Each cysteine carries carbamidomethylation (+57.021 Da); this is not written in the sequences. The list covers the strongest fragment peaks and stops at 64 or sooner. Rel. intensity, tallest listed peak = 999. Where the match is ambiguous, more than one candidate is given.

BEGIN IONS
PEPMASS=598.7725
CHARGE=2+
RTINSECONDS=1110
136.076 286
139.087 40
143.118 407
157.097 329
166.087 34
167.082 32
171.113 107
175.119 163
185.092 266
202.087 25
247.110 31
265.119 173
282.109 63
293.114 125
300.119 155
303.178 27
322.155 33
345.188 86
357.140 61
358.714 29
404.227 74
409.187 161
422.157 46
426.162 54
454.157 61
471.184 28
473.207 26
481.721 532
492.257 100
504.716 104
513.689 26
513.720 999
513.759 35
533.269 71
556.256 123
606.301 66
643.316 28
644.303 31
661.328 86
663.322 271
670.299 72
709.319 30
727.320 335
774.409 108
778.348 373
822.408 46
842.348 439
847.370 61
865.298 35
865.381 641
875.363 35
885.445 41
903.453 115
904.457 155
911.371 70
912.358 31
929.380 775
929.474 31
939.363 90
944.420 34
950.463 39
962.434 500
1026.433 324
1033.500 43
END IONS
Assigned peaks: y1 (175.119) | y2 (322.155) | y3 (409.187) | y4 (556.256) | y5 (670.299) | y6 (727.320) | y7 (842.348) | y8 (929.380) | y9 (1026.433) | y9^2+ (513.720) | b2 (171.113) | y3-64 (345.188) | y4-64 (492.257) | y5-64 (606.301) | y6-64 (663.322) | y7-64 (778.348) | y8-64 (865.381) | y8-18 (911.371) | y8-17 (912.358) | y9-64 (962.434) | y9-64^2+ (481.721) | y9-18^2+ (504.716) | a2 (143.118) | internal PS-28 (157.097) | internal PS-18 (167.082) | internal PS (185.092) | internal PSD-18 (282.109) | internal PSD (300.119) | internal PSDG (357.140) | internal PSDGN (471.184)
Peptide candidates:
  AVPSDGNFSM(+15.99)R 99%
Mods: oxidation on M10 | Molecular formula: C49H77N15O18S | Precursor error: +1.1 ppm | Matched intensity: 78% | Bond coverage: 9 of 10 | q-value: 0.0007 | Source protein: Aromatic-L-amino-acid decarboxylase (Ddc, O88533) | Observed mass: 1195.530 Da | Stretches of unproven order: A1-V2

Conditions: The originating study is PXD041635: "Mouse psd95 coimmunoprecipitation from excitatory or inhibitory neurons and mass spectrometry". This one is from Mus musculus. The study identifies PSD95-associated proteins in excitatory versus inhibitory neurons of mouse brain. A Cre-dependent PSD95-GFP knock-in was expressed in CaMKII-positive excitatory or vGAT-positive inhibitory neurons, and PSD95 complexes were pulled down with a GFP nanobody for proteomic analysis. Recorded for this sample: genotype: PSD95-GFP knock-in, Cre in vGAT inhibitory neurons; neuron type: inhibitory; extract: GFP nanobody pull-down of PSD95 complexes. The protease here was trypsin. Spectra were recorded on LTQ using HCD fragmentation.